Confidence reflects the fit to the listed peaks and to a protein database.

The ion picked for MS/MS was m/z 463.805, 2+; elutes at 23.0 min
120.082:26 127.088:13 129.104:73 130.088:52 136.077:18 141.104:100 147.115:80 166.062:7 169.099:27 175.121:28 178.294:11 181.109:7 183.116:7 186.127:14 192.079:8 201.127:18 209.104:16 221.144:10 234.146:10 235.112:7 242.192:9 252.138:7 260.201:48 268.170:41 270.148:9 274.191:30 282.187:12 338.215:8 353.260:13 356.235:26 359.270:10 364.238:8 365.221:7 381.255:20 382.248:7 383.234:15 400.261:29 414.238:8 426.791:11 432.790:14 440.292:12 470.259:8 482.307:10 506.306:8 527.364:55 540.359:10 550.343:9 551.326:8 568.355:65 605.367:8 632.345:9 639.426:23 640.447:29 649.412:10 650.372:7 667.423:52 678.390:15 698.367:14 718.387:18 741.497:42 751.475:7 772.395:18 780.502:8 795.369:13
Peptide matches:
#1 KSALAPVIK [80%]
#2 KSALPAVIK [20%]
The order of two neighbouring residues is in doubt.
Precursor neutral mass: 925.595 Da
Identified fragments, assuming the first: {"147.115": "y1+", "260.201": "y2+", "359.270": "y3+", "527.364": "y5+", "640.447": "y6+", "400.261": "b4+", "568.355": "b6+", "667.423": "b7+", "780.502": "b8+", "129.104": "y1-H2O+", "130.088": "y1-NH3+", "242.192": "y2-H2O+", "270.148": "b3-NH3+", "382.248": "b4-H2O+", "383.234": "b4-NH3+", "550.343": "b6-H2O+", "551.326": "b6-NH3+", "649.412": "b7-H2O+", "540.359": "a6+", "639.426": "a7+", "268.170": "int. APV", "282.187": "int. LAP", "381.255": "int. LAPV"}

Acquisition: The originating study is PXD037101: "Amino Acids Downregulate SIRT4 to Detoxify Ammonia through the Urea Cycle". The sample originates from Mus musculus. Digest: trypsin. Note that the data were acquired on Orbitrap Fusion Lumos with HCD fragmentation.